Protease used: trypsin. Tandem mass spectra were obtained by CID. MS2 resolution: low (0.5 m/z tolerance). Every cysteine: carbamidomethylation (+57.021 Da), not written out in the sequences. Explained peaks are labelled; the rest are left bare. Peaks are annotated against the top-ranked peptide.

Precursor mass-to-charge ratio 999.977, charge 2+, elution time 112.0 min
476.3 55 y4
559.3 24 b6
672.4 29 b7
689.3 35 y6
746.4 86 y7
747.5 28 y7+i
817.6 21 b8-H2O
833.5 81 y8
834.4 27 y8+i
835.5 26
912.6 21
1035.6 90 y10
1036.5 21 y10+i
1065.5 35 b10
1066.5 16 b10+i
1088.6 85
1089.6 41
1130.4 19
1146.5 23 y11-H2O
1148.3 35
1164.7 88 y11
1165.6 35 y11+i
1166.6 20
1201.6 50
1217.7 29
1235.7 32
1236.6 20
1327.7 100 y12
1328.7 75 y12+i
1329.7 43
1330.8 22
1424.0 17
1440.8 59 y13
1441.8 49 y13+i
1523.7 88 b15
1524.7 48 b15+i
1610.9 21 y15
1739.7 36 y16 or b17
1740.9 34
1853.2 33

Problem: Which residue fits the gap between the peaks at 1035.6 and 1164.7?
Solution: Here the gap is 129.1, a match for glutamate (E) with its residue mass of 129.0.

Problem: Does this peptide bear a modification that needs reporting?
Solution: Negative.

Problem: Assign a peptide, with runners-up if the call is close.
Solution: DGSEAVLYETTSGNVSEIK
Confidence: 0.99

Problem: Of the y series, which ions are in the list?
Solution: y4, y6, y7, y8, y10, y11, y12, y13 and y15.

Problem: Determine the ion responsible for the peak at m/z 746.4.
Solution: m/z 746.4 = y7; the last 7 residues (GNVSEIK), charge 1+.

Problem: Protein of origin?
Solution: Chalcone isomerase domain-containing protein (Bd1761, Q6MM80, Bdellovibrio bacteriovorus), residues 182 to 200.